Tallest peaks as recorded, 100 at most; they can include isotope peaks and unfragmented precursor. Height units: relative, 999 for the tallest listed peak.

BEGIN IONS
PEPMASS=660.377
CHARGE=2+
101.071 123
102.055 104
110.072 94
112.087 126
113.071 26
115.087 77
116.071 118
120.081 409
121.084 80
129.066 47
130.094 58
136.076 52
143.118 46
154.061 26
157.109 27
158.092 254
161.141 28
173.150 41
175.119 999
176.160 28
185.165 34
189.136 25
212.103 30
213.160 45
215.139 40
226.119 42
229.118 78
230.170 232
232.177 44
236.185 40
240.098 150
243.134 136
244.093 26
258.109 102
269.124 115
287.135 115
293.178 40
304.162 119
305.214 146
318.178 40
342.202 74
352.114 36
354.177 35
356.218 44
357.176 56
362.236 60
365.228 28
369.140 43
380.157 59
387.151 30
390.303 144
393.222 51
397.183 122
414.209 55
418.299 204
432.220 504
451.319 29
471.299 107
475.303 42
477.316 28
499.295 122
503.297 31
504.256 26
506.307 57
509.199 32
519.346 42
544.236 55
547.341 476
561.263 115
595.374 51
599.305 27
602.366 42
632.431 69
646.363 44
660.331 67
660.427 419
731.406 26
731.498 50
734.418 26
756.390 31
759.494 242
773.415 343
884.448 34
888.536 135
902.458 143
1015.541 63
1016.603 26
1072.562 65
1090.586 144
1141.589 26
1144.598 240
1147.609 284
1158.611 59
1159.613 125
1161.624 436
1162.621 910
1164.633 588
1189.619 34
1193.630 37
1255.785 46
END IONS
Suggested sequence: (tmtpro)-LELVEQER, 99%
Molecular formula: C51[13C]7H99N13[15N]2O19
Calculated mass: 1318.7417 Da
Residues whose order the peaks leave open: L3-V4
Annotation:
101.071	immonium Q
102.055	immonium E
112.087	immonium R-NH3
157.109	y1-H2O
158.092	y1-NH3
175.119	y1
287.135	y2-NH3
304.162	y2
305.214	tag ion
342.202	int ELV
357.176	int VEQ
369.140	int EQE-H2O
387.151	int EQE
390.303	a1
414.209	y3-H2O
418.299	b1
432.220	y3
519.346	a2
544.236	y4-NH3
547.341	b2
561.263	y4
632.431	a3
731.498	a4
756.390	y6-NH3
759.494	b4
773.415	y6
884.448	y7-H2O
888.536	b5
902.458	y7
1016.603	b6

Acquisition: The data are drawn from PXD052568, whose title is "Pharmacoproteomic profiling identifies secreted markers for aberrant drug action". Organism(s): Homo sapiens. The study profiled the effects of 46 drugs and 8 tool compounds with different levels of liver-injury concern on the secretome of HepaRG hepatocyte-like cells, using TMT-based proteomics. Intracellular thermal proteome profiling was used to link dysregulated mechanisms to extracellular markers. Experimental condition: strain: HepaRG. Enzyme used for proteolysis: trypsin.